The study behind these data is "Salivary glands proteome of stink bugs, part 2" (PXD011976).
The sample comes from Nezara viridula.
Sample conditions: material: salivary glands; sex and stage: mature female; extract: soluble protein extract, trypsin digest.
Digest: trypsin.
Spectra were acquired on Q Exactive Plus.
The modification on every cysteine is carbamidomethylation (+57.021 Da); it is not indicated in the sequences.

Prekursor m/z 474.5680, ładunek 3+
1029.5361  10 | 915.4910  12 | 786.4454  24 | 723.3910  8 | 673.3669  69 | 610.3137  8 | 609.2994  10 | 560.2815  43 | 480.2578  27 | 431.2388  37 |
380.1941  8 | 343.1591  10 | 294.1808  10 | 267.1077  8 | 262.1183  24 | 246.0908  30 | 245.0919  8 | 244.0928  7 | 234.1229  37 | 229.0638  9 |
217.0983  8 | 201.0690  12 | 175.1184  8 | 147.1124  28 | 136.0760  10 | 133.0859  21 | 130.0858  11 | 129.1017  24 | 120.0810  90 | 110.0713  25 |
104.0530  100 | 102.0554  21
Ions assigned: 147.1124 is y1 | 294.1808 is y2 | 431.2388 is y3 | 560.2815 is y4 | 673.3669 is y5 | 786.4454 is y6 | 915.4910 is y7 | 1029.5361 is y8 | 246.0908 is b2 | 129.1017 is y1-H2O | 130.0858 is y1-NH3 | 229.0638 is b2-NH3 | 234.1229 is internal-NF-CO | 244.0928 is internal-NE | 262.1183 is internal-NF | 267.1077 is internal-EH | 380.1941 is internal-LEH | 102.0554 is imm. E | 104.0530 is imm. M | 110.0713 is imm. H | 120.0810 is imm. F
Peptide call: MNFNELLEHFK (secure)
Mods: none | Chemical formula: C65H96N16O18S | Calculated mass: 1420.6809 Da | Mass error: +0.9 ppm | Intensity explained: 83% | From protein: Protein VAC14 homolog (NEZAVI_LOCUS4603, A0A9P0ECR6) | Protein positions: 649-659 | Observed mass: 1420.682 Da